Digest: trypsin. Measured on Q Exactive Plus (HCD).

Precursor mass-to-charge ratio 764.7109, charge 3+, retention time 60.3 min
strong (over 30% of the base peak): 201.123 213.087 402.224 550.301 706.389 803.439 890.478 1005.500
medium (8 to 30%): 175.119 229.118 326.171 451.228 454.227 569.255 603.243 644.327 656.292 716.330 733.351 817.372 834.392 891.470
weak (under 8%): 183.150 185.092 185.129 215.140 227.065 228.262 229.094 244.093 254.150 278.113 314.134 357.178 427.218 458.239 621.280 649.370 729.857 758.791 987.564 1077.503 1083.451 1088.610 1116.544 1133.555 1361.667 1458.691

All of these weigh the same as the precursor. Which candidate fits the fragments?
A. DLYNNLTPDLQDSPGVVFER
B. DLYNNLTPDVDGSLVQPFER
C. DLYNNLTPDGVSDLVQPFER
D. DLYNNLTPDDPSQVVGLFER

Option A: DLYNNLTPDLQDSPGVVFER.

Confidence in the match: 99%
Peak identities: 803.439 = y7, 1005.500 = y9, 890.478 = y8, 201.123 = a2, 402.224 = y7 2+, 213.087 = int. PD, 550.301 = y4, 706.389 = y6, 229.118 = b2, 175.119 = y1, 733.351 = b6, 569.255 = int. PDLQD, 817.372 = b7-NH3, 326.171 = int. PDL, 451.228 = y3, 454.227 = int. PDLQ, 834.392 = b7, 603.243 = b5-NH3, 656.292 = int. PDLQDS, 716.330 = b6-NH3, 649.370 = y5, 254.150 = int. PGV, 244.093 = int. QD, 185.092 = int. SP, 729.857 = y13 2+, 229.094 = int. NN, 278.113 = int. YN, 1133.555 = y10, 1361.667 = y12, 357.178 = int. DLQ, 1116.544 = y10-NH3, 314.134 = int. TPD, 427.218 = int. LTPD, 215.140 = int. LT